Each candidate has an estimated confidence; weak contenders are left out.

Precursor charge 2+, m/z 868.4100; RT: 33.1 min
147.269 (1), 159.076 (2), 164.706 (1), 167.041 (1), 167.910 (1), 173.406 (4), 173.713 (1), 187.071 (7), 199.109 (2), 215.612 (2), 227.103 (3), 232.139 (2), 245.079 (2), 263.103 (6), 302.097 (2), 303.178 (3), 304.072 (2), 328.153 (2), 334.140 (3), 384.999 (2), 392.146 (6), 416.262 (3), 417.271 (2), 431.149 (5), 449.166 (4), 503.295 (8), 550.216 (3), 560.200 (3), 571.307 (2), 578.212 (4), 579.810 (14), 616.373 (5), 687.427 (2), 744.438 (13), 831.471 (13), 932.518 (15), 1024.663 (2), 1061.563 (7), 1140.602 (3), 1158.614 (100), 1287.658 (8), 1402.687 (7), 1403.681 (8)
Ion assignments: 232.139 -> y2 +GR; 303.178 -> y3 +A; 416.262 -> y4 +L; 503.295 -> y5 +S; 616.373 -> y6 +L; 744.438 -> y8 +GA; 831.471 -> y9 +S; 932.518 -> y10 +T; 1061.563 -> y11 +E; 1158.614 -> y12 +P; 579.810 -> y12++; 1287.658 -> y13 +E; 1402.687 -> y14 +D; 187.071 -> b2 +GE; 334.140 -> b3 +F; 449.166 -> b4 +D; 578.212 -> b5 +E; 1140.602 -> y12-H2O; 560.200 -> b5-H2O; 159.076 -> a2; 550.216 -> a5; 199.109 -> int. EP-CO; 227.103 -> int. EP; 245.079 -> int. DE; 263.103 -> int. FD; 328.153 -> int. PET; 392.146 -> int. EFD; 1403.681 -> y14 isotope
ID: GEFDEPETSGALSLAGR
Match probability: 99%
Competing matches: none
PTMs: none
Chemical formula: C73H114N20O29
Calculated mass: 1734.8061 Da
Precursor error: -0.4 ppm
Bond coverage: 13 of 16
Source protein: Pyruvate dehydrogenase E1 component (aceE, A0A0D8FY29)
Taxon: Ferrimicrobium acidiphilum
Precursor neutral mass: 1734.805 Da
Peptide ends: one end was not made by the enzyme

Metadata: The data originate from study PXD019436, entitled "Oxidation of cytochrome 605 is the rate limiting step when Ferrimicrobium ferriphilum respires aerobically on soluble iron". Sample organism: Ferrimicrobium acidiphilum DSM 19497. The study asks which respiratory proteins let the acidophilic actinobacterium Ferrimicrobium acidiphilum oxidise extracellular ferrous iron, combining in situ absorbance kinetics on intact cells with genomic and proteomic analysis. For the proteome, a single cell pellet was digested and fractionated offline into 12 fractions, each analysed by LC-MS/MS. The sample: strain: DSM 19497; material: cells. The protease here was trypsin. Acquisition details: instrument Orbitrap Fusion, fragmentation HCD.